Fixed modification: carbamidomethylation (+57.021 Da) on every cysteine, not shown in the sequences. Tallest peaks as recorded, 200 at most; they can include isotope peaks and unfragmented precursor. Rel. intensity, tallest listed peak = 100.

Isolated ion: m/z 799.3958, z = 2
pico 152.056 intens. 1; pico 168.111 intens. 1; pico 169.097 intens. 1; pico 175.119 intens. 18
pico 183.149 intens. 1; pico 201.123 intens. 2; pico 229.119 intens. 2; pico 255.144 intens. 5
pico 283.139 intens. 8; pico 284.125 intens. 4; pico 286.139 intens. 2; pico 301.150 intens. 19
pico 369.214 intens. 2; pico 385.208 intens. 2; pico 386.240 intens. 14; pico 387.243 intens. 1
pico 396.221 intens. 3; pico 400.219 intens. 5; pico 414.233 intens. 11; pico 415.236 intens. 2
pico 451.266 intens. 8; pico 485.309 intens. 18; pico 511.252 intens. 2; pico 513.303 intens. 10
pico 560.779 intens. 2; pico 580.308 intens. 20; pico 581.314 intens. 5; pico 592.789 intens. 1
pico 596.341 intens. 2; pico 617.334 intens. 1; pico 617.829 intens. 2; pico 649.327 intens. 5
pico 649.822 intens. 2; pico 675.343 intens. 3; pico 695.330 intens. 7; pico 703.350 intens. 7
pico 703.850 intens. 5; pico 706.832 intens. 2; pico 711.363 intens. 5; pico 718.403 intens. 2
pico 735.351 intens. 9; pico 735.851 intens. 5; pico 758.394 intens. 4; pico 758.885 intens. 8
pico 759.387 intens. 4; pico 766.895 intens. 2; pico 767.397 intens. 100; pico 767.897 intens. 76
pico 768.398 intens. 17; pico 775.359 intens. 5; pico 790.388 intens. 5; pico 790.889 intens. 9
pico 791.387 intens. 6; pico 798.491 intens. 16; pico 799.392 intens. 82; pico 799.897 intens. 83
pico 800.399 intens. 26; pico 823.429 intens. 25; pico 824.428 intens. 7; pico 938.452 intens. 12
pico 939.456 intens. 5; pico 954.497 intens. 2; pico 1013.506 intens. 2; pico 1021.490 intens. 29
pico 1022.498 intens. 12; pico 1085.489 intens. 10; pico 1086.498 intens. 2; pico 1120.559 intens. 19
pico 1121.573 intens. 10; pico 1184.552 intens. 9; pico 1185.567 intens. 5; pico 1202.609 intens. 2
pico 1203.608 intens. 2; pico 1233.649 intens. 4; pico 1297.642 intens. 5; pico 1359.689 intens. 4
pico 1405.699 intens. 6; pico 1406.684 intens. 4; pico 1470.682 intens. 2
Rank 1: KGDIVM[+15.9949]DKDEYIR
Assignment confidence: 0.99
Formula: C68H112N18O24S
Precursor error: -2.9 ppm
Matched intensity: 89%
Backbone bonds with an ion: 11 of 12
Source protein: Acetyl-CoA acetyltransferase (phbA, Q5LXA8)
Position in protein: 207-219
Species: Ruegeria pomeroyi
Measured neutral mass: 1596.777 Da
Residues whose order the peaks leave open: Y11-I12
Peak annotations: 168.11 -> b2-H2O | 169.10 -> b2-NH3 | 175.12 -> y1 | 201.12 -> int(DI-CO) | 229.12 -> int(DI) | 283.14 -> b3-H2O | 284.13 -> b3-NH3 | 286.14 -> int(GDI) | 301.15 -> b3 | 385.21 -> int(GDIV) | 386.24 -> a4 | 387.24 -> a4 isotope | 396.22 -> b4-H2O | 414.23 -> b4 | 415.24 -> b4 isotope | 451.27 -> y3 | 485.31 -> a5 | 513.30 -> b5 | 580.31 -> y4 | 581.31 -> y4 isotope | 592.79 -> y9(2+) | 596.34 -> b6-CH4SO | 649.33 -> y10(2+) | 695.33 -> y5 | 703.35 -> y12-CH4SO(2+) | 703.85 -> y12-CH4SO(2+) isotope | 706.83 -> y11(2+) | 711.36 -> b7-CH4SO | 735.35 -> y12(2+) | 735.85 -> y12(2+) isotope | 767.40 -> prec-CH4SO(2+) | 767.90 -> prec-CH4SO(2+) isotope | 768.40 -> prec-CH4SO(2+) 2nd isotope | 775.36 -> b7 | 790.39 -> prec-H2O(2+) | 790.89 -> prec-NH3(2+) | 791.39 -> prec-NH3(2+) isotope | 799.39 -> prec(2+) | 799.90 -> prec(2+) isotope | 800.40 -> prec(2+) 2nd isotope | 823.43 -> y6 | 824.43 -> y6 isotope | 938.45 -> y7 | 939.46 -> y7 isotope | 1021.49 -> y8-CH4SO | 1022.50 -> y8-CH4SO isotope | 1085.49 -> y8 | 1086.50 -> y8 isotope | 1120.56 -> y9-CH4SO | 1184.55 -> y9 | 1233.65 -> y10-CH4SO | 1297.64 -> y10 | 1405.70 -> y12-CH4SO

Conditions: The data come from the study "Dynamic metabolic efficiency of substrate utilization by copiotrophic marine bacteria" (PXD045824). Species listed for the study: Alteromonas macleodii and Ruegeria pomeroyi DSS-3. Cleavage enzyme: trypsin. The experiment used Orbitrap Fusion as its mass spectrometer.